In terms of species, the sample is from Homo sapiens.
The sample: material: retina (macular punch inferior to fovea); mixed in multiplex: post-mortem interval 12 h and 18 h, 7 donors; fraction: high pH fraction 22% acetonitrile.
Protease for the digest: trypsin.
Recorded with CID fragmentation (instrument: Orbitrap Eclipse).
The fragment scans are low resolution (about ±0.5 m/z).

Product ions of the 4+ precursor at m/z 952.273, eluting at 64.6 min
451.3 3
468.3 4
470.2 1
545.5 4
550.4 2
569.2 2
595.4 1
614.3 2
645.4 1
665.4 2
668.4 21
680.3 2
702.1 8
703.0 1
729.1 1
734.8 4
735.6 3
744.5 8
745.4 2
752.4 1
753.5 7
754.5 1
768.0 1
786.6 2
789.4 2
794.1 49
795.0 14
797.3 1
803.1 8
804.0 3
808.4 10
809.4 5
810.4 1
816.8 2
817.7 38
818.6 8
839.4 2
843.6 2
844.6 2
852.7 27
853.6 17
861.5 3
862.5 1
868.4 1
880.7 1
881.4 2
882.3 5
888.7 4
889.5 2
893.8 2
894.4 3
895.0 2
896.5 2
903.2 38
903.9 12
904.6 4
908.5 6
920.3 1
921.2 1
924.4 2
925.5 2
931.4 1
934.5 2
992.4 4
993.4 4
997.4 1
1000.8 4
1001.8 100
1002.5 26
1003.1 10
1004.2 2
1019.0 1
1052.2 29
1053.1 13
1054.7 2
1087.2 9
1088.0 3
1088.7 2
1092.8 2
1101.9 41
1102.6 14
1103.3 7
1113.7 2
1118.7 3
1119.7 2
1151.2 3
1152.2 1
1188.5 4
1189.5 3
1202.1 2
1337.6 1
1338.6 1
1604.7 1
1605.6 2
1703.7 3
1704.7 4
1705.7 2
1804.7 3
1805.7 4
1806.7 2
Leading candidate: [TMTpro]-YGPGEPSPVSETVVTPEAAPEK[TMTpro]NPVDVK[TMTpro]
Reliability: 99%
Modified residues: a TMTpro tag on the N-terminus, a TMTpro tag on K22 and a TMTpro tag on K28
Calculated mass: 3805.0607 Da
Intensity explained: 50%
Source protein: Neural cell adhesion molecule L1 (L1CAM, P32004)
Marked peaks: y13 2+ 1001.8 | y15 2+ 1101.9 | y9 2+ 817.7 | b15 2+ 903.2 | y14 2+ 1052.2 | b14 2+ 852.7 | b5 808.4 | b19 2+ 1087.2 | b13 2+ 803.1 | b5 isotope 809.4 | y11 2+ 888.7 | b7 992.4 | b9 1188.5 | b1 468.3 | b15 isotope 1805.7 | y1 451.3 | y5 861.5 | b9 isotope 1189.5 | y16 2+ 1151.2 | b14 1703.7 | b15 1804.7 | y15-H2O 2+ 1092.8 | y2 550.4 | y5 isotope 862.5